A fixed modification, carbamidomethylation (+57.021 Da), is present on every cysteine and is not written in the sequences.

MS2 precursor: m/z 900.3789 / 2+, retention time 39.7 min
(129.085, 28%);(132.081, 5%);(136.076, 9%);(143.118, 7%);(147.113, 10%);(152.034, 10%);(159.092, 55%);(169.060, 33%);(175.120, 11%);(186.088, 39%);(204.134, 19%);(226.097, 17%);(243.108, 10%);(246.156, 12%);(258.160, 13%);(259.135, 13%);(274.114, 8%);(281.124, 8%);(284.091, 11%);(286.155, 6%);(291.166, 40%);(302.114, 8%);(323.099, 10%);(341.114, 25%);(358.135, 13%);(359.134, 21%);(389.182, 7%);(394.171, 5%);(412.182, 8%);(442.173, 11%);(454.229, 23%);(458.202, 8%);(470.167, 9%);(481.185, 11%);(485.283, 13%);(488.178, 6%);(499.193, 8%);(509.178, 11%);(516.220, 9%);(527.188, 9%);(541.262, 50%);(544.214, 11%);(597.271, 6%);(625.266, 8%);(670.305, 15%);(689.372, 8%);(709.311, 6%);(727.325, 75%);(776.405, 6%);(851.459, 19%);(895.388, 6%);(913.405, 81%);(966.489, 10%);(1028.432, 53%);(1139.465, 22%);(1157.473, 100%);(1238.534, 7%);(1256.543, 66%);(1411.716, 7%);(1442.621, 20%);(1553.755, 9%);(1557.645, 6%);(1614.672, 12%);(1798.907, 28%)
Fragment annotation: y1 147.113, y2 204.134, y3 291.166, y4 454.229, y5 541.262, y6 670.305, y7 727.325, y8 913.405, y9 1028.432, y10 1157.473, y11 1256.543, y12 1442.621, y13 1557.645, y14 1614.672, b2 186.088, b3 243.108, b4 358.135, b5 544.214, y7-18 709.311, y8-18 895.388, y10-18 1139.465, y11-18 1238.534, b2-17 169.060, b5-17 527.188, b6-18 625.266, a5 516.220, int(WV-28) 258.160, int(WV) 286.155, int(DW) 302.114, int(GDW) 359.134, int(GDWV) 458.202, int(EDWG) 488.178, immonium Y 136.076, immonium W 159.092
Candidate: GQGDWVEDWGESYSGK
Conf.: 99%
Next best: none
Matched intensity: 72%
Bond coverage: 14 of 15
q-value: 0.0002
Precursor neutral mass: 1798.743 Da
Stretches of unproven order: G1-Q2

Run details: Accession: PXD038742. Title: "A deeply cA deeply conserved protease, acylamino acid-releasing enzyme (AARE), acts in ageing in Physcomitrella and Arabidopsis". The study examines the role of acylamino acid-releasing enzymes (AARE), proteases acting on oxidized proteins, in plant ageing in the moss Physcomitrella and in Arabidopsis. Proteomics here covers immunoprecipitations of Citrine-tagged PpAARE isoforms from Physcomitrella protonema to identify the tagged protein and its interaction partners, including other AARE isoforms. Digest: trypsin. Instrument for these spectra: Q Exactive.